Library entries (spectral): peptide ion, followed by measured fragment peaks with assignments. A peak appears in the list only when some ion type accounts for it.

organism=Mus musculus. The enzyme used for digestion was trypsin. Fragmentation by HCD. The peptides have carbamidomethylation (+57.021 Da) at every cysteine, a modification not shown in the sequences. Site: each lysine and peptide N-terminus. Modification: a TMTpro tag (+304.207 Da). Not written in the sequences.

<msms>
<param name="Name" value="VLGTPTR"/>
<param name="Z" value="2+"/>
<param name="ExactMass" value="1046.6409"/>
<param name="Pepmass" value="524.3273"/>
<mz_values>158.092 175.119 259.140 305.215 356.193 373.220 376.288 404.283 474.268 515.323 517.367 531.289 574.388 627.345 644.372 647.441 657.424 675.436 873.541</mz_values>
<intensity_values>12 88 12 17 66 20 14 53 4 38 26 17 25 4 56 14 11 100 28</intensity_values>
<ann>"y1-NH3" "y1" "y2-NH3" "intact tag" "y3-NH3" "y3" "a1" "b1" "y4" "prec-H2O++" "b2" "y5" "b3" "y6-NH3" "y6" "a4" "b4-H2O" "b4" "b6"</ann>
</msms>
Match confidence: firm

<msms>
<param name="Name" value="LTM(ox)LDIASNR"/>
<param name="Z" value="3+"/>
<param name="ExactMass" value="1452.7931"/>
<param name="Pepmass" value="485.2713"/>
<mz_values>158.092 175.119 201.123 229.118 261.127 272.135 289.161 305.214 359.167 376.194 390.303 418.298 430.204 447.231 463.938 501.336 519.346 543.287 560.315 602.383 648.371 657.330 666.381 675.342 770.414 779.465 788.426 830.494 894.492</mz_values>
<intensity_values>6 20 14 13 4 6 4 11 5 31 8 37 6 100 7 77 38 4 86 10 8 5 65 81 5 6 40 13 38</intensity_values>
<ann>"y1-NH3" "y1" "LD-CO internal" "LD internal" "M(ox)L internal" "y2-NH3" "y2" "intact tag" "y3-NH3" "y3" "a1" "b1" "y4-NH3" "y4" "prec-CH4SO+++" "b2-H2O" "b2" "y5-NH3" "y5" "b3-CH4SO" "b3-H2O" "y6-H2O" "b3" "y6" "y7-H2O" "b4" "y7" "b5-CH4SO" "b5"</ann>
</msms>
Match confidence: firm

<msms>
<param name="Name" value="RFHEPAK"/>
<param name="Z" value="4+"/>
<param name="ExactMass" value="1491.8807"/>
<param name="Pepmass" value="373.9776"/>
<mz_values>120.081 141.102 169.097 209.092 227.103 231.161 249.153 257.140 285.135 292.167 304.695 305.214 310.208 324.518 364.712 428.741 429.232 434.294 437.746 451.320 461.317 486.273 521.791 522.357 591.357 608.383 619.410</mz_values>
<intensity_values>3 13 3 3 6 10 4 2 3 9 5 17 7 33 5 2 6 3 86 100 2 5 3 50 7 6 9</intensity_values>
<ann>"immonium F" "PA-CO internal" "PA internal" "EP-H2O internal" "EP internal" "b1++" "b3+++" "FH-CO internal" "FH internal" "b4+++" "b2++" "intact tag" "y3++" "b5+++" "b3-NH3++" "b4-H2O++" "b4-NH3++" "y1-NH3" "b4++" "y1" "b1" "b5++" "b6++" "y2" "b2-NH3" "b2" "y3"</ann>
</msms>
Match confidence: firm

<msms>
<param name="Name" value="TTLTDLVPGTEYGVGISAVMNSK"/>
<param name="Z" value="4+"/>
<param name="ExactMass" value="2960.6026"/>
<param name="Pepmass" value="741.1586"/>
<mz_values>136.075 155.081 217.082 305.214 385.171 451.320 507.309 538.354 620.395 635.367 652.394 766.409 783.435 836.469 882.503 949.553 953.547 957.502 1040.573 1048.621 1210.676</mz_values>
<intensity_values>6 6 8 6 9 37 12 18 12 6 28 6 28 100 10 50 6 18 18 41 13</intensity_values>
<ann>"immonium Y" "PG internal" "TD internal" "intact tag" "PGTE internal" "y1" "b2" "y2" "b3" "y3-NH3" "y3" "y4-NH3" "y4" "b5" "y5" "b6" "y6" "y16++" "y7" "b7" "y9"</ann>
</msms>
Match confidence: firm